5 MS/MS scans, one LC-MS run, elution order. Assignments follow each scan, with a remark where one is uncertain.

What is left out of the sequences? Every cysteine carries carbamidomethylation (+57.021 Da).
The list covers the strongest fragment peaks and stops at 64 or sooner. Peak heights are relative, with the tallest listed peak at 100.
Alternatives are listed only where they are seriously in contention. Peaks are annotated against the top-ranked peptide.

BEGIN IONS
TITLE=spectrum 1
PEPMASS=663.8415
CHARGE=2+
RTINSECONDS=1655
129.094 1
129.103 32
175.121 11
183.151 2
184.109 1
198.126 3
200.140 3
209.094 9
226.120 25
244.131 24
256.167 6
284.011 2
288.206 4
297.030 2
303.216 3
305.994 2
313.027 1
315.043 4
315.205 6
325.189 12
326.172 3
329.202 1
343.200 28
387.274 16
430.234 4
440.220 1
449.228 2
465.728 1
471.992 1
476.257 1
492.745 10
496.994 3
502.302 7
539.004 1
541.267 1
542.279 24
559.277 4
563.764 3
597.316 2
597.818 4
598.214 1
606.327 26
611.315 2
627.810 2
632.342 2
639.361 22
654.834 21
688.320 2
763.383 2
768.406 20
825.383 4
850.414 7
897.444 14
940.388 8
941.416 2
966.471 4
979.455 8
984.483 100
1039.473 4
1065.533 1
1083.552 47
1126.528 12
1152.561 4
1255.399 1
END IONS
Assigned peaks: 175.121 = y(1)+, 226.120 = b(2)-H2O+, 244.131 = b(2)+, 288.206 = y(2)+, 315.205 = a(3)+, 325.189 = b(3)-H2O+, 326.172 = b(3)-NH3+, 343.200 = b(3)+, 387.274 = y(3)+, 430.234 = b(4)+, 440.220 = y(7)-H2O++, 449.228 = y(7)++, 492.745 = y(8)++, 502.302 = y(4)+, 541.267 = b(5)-H2O+, 542.279 = y(9)++, 559.277 = b(5)+, 597.316 = y(10)-H2O++, 597.818 = y(10)-NH3++, 606.327 = y(10)++, 639.361 = y(5)+, 654.834 = p-H2O++, 688.320 = b(6)+, 768.406 = y(6)+, 825.383 = b(7)+, 897.444 = y(7)+, 966.471 = y(8)-H2O+, 984.483 = y(8)+, 1039.473 = b(9)+, 1065.533 = y(9)-H2O+, 1083.552 = y(9)+, 1152.561 = b(10)+
Best hit: N(deam)KVSEEHDVLR [very high]
Calculated mass: 1325.6575 Da | Organism: Homo sapiens

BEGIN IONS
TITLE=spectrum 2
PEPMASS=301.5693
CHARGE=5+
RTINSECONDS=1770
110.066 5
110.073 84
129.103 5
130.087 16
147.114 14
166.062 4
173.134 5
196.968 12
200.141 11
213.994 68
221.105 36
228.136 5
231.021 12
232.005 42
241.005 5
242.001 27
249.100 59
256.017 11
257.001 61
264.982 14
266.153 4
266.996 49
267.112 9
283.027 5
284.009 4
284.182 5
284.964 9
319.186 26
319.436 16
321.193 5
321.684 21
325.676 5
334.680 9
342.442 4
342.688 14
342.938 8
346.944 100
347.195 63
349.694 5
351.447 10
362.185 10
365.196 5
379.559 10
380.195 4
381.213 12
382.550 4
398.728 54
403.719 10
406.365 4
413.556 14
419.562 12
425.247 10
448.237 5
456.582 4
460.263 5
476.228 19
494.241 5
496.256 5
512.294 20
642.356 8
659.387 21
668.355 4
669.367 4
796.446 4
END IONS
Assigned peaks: 110.073 = immonium H, 129.103 = y(1)-H2O+, 130.087 = y(1)-NH3+, 147.114 = y(1)+, 228.136 = y(9)^5, 266.153 = y(6)+++, 321.684 = y(5)-NH3++, 362.185 = internal EHI-H2O, 365.196 = internal HIN, 379.559 = y(9)+++, 380.195 = internal EHI, 398.728 = y(6)++, 425.247 = y(10)+++, 494.241 = internal EHIN, 512.294 = y(8)++, 642.356 = y(5)-NH3+, 659.387 = y(5)+, 796.446 = y(6)+
Best hit: TEHINIHQLRN(deam)K [high] or TEHINIHQ(deam)LRNK [very low]
Same sequence; the site is what is uncertain.
Calculated mass: 1502.7954 Da | Organism: Homo sapiens

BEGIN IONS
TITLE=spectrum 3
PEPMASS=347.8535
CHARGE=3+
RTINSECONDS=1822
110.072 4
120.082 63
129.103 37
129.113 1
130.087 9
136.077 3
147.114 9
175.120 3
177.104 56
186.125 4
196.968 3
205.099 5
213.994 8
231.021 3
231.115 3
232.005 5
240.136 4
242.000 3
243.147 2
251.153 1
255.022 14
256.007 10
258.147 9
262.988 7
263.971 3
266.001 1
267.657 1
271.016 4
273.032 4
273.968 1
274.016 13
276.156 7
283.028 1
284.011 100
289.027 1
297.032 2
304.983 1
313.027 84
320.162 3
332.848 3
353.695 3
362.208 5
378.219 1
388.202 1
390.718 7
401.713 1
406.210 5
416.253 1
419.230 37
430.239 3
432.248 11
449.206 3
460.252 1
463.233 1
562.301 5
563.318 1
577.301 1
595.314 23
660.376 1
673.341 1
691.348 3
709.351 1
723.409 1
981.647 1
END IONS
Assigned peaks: 120.082 = immonium F, 129.103 = y(1)-H2O+, 130.087 = y(1)-NH3+, 136.077 = immonium Y, 147.114 = y(1)+, 177.104 = a(2)+, 205.099 = b(2)+, 243.147 = internal GGK, 258.147 = y(2)-H2O+, 276.156 = y(2)+, 320.162 = internal YGV, 353.695 = y(6)-NH3++, 362.208 = y(6)++, 390.718 = y(7)++, 406.210 = internal GGKY, 419.230 = y(8)++, 432.248 = y(4)+, 449.206 = internal YGVQ(deam), 595.314 = y(5)+, 723.409 = y(6)+
Best hit: GFGGKYGVQ(deam)K [very high]
Calculated mass: 1040.5291 Da | Organism: Homo sapiens

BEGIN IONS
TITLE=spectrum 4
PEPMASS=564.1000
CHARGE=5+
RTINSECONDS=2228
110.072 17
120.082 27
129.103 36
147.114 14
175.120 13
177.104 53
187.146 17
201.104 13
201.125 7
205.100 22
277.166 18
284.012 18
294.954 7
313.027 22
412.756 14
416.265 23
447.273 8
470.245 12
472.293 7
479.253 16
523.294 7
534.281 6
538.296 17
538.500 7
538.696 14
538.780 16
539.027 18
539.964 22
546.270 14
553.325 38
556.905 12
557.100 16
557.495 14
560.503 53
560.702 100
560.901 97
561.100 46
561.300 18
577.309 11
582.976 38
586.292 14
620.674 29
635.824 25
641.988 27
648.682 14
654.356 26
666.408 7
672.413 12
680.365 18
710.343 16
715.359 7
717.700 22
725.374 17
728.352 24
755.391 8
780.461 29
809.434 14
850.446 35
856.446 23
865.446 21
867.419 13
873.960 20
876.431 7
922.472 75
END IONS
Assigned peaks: 110.072 = immonium H, 175.120 = y(1)+, 277.166 = y(4)++, 416.265 = y(3)+, 447.273 = y(7)++, 470.245 = b(8)-H2O++, 479.253 = b(8)++, 538.296 = y(23)^5, 538.500 = y(23)^5 M+1, 538.696 = y(23)^5 M+2, 539.964 = y(14)+++, 553.325 = y(4)+, 560.503 = p-H2O^5, 560.702 = p-NH3^5, 560.901 = p-NH3^5 M+1, 561.100 = p-NH3^5 M+2, 561.300 = p-NH3^5 M+3, 582.976 = y(15)+++, 620.674 = y(16)+++, 641.988 = b(17)+++, 654.356 = y(17)+++, 666.408 = y(5)+, 710.343 = b(6)-H2O+, 717.700 = b(19)+++, 728.352 = b(6)+, 755.391 = b(20)+++, 780.461 = y(6)+, 809.434 = y(14)++, 856.446 = b(7)+, 865.446 = y(15)-NH3++, 873.960 = y(15)++
Best hit: EQRWGAKTIEGSGRTEHINIHQLR [high]
Calculated mass: 2815.4590 Da | Organism: Homo sapiens

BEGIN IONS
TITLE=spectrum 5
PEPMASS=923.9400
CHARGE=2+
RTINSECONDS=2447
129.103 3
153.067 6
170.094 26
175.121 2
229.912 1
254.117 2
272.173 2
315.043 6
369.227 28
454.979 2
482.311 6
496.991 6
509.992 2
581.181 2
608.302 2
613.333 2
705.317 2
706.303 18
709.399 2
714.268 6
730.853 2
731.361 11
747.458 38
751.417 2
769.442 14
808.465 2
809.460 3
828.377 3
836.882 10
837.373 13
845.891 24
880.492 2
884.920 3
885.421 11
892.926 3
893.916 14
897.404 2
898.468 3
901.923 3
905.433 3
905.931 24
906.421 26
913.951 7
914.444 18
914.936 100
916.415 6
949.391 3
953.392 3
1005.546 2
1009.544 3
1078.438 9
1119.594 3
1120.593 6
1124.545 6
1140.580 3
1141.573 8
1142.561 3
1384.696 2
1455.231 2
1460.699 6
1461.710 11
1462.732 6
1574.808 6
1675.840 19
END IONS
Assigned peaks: 175.121 = y(1)+, 272.173 = y(2)+, 369.227 = y(3)+, 482.311 = y(4)+, 714.268 = internal PEDNEE, 730.853 = y(13)++, 731.361 = y(13)++ M+1, 747.458 = y(7)+, 914.444 = p-H2O++, 914.936 = p-NH3++, 953.392 = b(8)-NH3+, 1005.546 = y(9)+, 1119.594 = y(10)+, 1120.593 = y(10)+ M+1, 1460.699 = y(13)+, 1461.710 = y(13)+ M+1
Best hit: (carb)-QTLPEDNEEPPALPPR with an M+1 precursor [low] or (carb)-Q(deam)TLPEDNEEPPALPPR [very low] or (carb)-QTLPEDN(deam)EEPPALPPR [very low]
Organism: Homo sapiens

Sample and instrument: Sample origin: Homo sapiens. Peptides were produced with trypsin as the protease. The peptide ions were fragmented by HCD.